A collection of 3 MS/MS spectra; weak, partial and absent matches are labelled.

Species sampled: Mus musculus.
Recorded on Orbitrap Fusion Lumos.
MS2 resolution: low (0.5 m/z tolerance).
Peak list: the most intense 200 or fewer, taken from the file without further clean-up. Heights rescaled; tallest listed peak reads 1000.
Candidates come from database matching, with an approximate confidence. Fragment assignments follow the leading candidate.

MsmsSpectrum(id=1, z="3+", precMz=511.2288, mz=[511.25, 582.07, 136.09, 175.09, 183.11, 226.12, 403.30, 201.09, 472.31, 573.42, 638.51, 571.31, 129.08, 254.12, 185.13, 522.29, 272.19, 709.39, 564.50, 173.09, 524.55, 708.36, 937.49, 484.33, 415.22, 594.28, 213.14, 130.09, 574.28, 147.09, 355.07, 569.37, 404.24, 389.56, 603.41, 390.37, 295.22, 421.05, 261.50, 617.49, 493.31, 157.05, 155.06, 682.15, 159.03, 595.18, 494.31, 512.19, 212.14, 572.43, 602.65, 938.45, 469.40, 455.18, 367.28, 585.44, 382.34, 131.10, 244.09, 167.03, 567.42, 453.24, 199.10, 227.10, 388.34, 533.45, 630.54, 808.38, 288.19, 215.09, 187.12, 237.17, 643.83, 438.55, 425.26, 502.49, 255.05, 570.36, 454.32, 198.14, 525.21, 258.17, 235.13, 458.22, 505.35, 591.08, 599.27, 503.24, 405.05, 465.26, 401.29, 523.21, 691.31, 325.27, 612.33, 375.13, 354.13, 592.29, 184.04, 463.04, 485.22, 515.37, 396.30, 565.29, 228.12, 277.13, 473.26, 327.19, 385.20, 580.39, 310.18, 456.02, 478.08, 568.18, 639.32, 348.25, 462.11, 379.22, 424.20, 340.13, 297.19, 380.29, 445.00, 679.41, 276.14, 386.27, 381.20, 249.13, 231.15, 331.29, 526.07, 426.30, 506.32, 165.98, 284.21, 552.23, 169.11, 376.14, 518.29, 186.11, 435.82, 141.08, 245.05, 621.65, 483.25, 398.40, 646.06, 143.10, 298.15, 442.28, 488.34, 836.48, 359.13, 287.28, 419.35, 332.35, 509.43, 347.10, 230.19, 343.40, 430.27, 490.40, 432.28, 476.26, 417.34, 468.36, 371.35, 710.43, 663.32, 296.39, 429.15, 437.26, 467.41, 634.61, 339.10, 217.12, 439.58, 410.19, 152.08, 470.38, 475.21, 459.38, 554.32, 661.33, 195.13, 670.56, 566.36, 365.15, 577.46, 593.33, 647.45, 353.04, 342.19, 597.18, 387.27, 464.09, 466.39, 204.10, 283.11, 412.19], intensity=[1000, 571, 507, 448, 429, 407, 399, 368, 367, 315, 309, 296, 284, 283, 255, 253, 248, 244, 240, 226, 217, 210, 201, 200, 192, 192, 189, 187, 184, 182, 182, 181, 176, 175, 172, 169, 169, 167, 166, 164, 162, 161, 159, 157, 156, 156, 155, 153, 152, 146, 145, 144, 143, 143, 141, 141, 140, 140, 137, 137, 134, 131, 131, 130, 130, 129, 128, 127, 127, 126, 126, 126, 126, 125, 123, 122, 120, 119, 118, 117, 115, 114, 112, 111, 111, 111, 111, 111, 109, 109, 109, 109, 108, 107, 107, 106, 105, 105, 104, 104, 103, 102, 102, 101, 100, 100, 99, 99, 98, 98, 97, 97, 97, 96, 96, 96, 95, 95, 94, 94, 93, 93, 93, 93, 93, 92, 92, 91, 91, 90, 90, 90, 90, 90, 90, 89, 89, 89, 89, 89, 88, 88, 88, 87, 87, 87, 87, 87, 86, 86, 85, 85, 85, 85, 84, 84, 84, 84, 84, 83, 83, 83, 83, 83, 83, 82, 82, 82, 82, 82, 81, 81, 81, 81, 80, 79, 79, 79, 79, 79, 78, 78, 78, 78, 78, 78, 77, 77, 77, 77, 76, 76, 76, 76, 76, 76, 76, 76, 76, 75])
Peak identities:
y1 175.09
y8^2+ 567.42
b2^2+ 136.09
y4-98 472.31
a1 129.08
y4-98 isotope 473.26
Assignment: RNQEK(+42.01)PS(+79.97)TLT(+79.97)R
Confidence: 0.35
Also possible: RNQEK(+42.01)PS(+79.97)T(+79.97)LTR, 0.20
Precursor neutral mass: 1530.665 Da

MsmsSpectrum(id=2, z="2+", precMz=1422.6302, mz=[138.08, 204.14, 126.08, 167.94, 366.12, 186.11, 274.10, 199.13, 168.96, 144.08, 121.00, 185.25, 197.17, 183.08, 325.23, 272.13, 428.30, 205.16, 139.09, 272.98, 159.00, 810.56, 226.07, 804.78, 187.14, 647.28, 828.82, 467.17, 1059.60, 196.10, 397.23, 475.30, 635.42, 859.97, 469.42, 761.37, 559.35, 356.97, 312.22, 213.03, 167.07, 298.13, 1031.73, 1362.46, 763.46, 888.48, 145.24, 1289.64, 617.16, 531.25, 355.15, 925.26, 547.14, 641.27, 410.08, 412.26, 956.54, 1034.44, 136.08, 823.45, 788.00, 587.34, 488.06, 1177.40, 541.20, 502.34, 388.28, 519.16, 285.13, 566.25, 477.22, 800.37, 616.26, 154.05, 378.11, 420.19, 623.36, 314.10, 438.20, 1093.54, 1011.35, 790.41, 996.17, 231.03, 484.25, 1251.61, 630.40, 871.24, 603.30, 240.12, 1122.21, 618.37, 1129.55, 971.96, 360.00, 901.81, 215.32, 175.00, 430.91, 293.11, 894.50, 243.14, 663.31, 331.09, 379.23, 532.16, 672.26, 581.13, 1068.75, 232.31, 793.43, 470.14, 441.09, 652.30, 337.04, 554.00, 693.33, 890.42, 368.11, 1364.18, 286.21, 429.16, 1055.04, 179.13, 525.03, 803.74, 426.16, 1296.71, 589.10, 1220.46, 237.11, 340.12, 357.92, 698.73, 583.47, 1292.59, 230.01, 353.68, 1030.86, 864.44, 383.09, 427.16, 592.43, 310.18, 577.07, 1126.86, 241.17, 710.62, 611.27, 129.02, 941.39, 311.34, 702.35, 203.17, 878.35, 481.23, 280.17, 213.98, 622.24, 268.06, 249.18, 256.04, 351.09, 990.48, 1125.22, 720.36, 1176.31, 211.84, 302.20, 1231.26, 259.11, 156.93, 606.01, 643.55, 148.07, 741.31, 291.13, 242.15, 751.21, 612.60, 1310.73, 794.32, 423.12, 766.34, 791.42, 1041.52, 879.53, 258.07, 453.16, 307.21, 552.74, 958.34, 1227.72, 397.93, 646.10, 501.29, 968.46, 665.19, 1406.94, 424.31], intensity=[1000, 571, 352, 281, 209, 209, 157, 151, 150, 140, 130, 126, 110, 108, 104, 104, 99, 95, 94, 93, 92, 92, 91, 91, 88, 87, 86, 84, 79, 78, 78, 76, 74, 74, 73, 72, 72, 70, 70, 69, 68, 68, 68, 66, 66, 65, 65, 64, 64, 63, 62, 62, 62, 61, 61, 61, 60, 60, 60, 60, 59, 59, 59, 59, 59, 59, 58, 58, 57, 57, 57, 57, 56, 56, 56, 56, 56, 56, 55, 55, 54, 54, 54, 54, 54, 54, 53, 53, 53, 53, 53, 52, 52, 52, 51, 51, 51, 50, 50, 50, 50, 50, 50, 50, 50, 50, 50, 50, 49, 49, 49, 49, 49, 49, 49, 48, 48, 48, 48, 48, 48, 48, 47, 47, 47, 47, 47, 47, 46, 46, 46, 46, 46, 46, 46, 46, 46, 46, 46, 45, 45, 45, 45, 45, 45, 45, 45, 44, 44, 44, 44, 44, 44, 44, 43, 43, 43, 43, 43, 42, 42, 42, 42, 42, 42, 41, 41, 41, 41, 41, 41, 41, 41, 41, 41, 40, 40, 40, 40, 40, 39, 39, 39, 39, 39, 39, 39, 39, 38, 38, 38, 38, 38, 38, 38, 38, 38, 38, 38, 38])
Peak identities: nothing assigned
Assignment: no reliable match
Precursor neutral mass: 2843.246 Da

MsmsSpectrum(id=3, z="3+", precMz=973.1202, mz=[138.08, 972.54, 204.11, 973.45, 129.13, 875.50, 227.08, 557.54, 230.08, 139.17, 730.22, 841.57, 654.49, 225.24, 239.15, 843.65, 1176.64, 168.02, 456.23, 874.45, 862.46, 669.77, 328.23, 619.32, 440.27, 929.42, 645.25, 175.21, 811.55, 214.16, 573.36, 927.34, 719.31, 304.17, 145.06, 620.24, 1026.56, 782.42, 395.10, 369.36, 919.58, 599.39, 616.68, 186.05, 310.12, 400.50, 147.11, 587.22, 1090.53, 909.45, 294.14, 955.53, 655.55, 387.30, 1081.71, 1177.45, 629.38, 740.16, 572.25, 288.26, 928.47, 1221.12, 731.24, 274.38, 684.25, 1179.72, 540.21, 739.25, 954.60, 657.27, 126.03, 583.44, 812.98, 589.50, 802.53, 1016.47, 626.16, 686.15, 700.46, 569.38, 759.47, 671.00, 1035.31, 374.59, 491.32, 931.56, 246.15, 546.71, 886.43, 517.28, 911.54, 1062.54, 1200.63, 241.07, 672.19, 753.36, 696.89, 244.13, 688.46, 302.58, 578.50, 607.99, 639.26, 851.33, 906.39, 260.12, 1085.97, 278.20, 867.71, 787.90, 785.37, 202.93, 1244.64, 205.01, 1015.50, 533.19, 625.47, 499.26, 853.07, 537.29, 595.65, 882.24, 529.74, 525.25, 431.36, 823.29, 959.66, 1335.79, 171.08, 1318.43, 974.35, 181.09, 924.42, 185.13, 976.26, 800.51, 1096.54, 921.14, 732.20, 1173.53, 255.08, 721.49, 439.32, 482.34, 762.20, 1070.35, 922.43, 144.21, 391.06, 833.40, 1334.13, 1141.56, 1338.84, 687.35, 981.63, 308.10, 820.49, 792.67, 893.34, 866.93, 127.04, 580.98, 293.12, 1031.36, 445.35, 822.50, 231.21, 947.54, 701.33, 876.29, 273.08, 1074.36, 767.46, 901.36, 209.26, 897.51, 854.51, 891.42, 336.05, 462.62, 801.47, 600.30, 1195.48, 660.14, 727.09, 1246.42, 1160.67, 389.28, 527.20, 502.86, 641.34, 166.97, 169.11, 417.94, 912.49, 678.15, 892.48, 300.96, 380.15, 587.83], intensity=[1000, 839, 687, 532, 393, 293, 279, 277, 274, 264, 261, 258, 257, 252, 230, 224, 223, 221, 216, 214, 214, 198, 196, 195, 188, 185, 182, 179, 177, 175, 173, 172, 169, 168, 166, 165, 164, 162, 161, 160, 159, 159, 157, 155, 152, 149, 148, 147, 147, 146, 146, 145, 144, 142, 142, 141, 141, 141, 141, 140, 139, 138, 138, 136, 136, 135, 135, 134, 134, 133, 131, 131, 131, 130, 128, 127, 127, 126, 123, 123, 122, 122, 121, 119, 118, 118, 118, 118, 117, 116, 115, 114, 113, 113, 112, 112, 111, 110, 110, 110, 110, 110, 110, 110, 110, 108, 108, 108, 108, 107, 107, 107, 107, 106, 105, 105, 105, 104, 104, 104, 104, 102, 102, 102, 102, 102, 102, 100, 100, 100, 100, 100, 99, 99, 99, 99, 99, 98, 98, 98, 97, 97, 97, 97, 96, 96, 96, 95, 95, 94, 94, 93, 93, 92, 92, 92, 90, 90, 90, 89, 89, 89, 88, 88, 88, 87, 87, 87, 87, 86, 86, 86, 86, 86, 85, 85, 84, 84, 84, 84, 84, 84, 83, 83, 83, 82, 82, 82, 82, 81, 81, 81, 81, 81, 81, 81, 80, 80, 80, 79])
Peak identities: nothing assigned
Assignment: no confident match
Precursor neutral mass: 2916.339 Da